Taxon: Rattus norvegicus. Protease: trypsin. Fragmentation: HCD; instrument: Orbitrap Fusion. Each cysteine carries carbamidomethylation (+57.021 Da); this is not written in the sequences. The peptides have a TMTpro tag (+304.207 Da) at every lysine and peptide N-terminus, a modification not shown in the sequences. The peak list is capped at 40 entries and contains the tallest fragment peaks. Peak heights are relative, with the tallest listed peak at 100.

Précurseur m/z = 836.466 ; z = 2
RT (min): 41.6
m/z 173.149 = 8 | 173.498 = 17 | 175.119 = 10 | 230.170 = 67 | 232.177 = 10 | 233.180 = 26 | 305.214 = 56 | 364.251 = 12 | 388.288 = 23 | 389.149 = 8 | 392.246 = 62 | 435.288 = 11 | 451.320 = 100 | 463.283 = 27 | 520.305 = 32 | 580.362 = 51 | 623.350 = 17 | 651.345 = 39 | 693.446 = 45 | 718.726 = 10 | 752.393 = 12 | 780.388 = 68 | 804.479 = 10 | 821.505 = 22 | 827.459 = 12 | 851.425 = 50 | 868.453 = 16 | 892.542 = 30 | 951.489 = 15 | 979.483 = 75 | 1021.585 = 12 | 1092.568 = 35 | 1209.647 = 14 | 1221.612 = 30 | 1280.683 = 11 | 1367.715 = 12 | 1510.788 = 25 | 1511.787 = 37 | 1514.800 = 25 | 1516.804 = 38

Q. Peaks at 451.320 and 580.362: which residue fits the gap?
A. The gap is 129.042, which matches glutamate (E), residue mass 129.043.

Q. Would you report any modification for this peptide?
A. No, nothing to report.

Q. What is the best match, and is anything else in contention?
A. SAGMEAQLEK (99%)

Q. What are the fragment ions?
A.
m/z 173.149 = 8 [none] | 173.498 = 17 [none] | 175.119 = 10 [none] | 230.170 = 67 [none] | 232.177 = 10 [none] | 233.180 = 26 [none] | 305.214 = 56 [cleaved tag] | 364.251 = 12 [a1] | 388.288 = 23 [none] | 389.149 = 8 [int AGME] | 392.246 = 62 [b1] | 435.288 = 11 [a2] | 451.320 = 100 [y1] | 463.283 = 27 [b2] | 520.305 = 32 [b3] | 580.362 = 51 [y2] | 623.350 = 17 [a4] | 651.345 = 39 [b4] | 693.446 = 45 [y3] | 718.726 = 10 [none] | 752.393 = 12 [a5] | 780.388 = 68 [b5] | 804.479 = 10 [y4-NH3] | 821.505 = 22 [y4] | 827.459 = 12 [p-H2O²⁺] | 851.425 = 50 [b6] | 868.453 = 16 [none] | 892.542 = 30 [y5] | 951.489 = 15 [a7] | 979.483 = 75 [b7] | 1021.585 = 12 [y6] | 1092.568 = 35 [b8] | 1209.647 = 14 [y8] | 1221.612 = 30 [b9] | 1280.683 = 11 [y9] | 1367.715 = 12 [none] | 1510.788 = 25 [none] | 1511.787 = 37 [none] | 1514.800 = 25 [none] | 1516.804 = 38 [none]

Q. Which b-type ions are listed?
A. b1, b2, b3, b4, b5, b6, b7, b8 and b9.